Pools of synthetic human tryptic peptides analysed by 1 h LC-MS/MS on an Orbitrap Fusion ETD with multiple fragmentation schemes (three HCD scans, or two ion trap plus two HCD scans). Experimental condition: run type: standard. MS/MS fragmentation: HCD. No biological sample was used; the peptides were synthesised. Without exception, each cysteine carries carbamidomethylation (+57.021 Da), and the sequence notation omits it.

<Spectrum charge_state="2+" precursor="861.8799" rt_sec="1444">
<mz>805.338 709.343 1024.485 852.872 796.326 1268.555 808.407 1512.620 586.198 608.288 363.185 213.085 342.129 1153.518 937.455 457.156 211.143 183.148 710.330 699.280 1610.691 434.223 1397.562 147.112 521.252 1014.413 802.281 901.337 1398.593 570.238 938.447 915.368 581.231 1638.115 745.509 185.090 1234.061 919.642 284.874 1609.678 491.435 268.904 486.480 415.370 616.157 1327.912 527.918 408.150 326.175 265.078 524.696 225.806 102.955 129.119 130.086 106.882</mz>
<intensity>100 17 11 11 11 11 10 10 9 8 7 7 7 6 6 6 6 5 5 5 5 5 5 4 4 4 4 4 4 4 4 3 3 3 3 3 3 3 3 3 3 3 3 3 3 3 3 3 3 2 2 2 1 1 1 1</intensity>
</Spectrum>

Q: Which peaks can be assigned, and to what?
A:
147.112	y1
363.185	y3
434.223	y4
521.252	y5
608.288	y6
709.343	y7
808.407	y8
937.455	y9
1024.485	y10
1153.518	y11
1268.555	y12
1512.620	y14
1609.678	y15
805.338	y15 2+
211.143	b2
326.175	b3
570.238	b5
699.280	b6
915.368	b8
1014.413	b9
130.086	y1-NH3
796.326	y15-H2O 2+
183.148	a2
852.872	precursor-H2O 2+
213.085	int(PD)
342.129	int(PDE)
457.156	int(PDED)
586.198	int(PDEDE)
1610.691	y15 M+1

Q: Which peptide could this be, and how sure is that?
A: IPDEDESEVTSSASEK
Estimated confidence: 0.99

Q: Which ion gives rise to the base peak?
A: Ion: y15 2+. m/z: 805.338. Corresponds to the last 15 residues (PDEDESEVTSSASEK), charge 2+.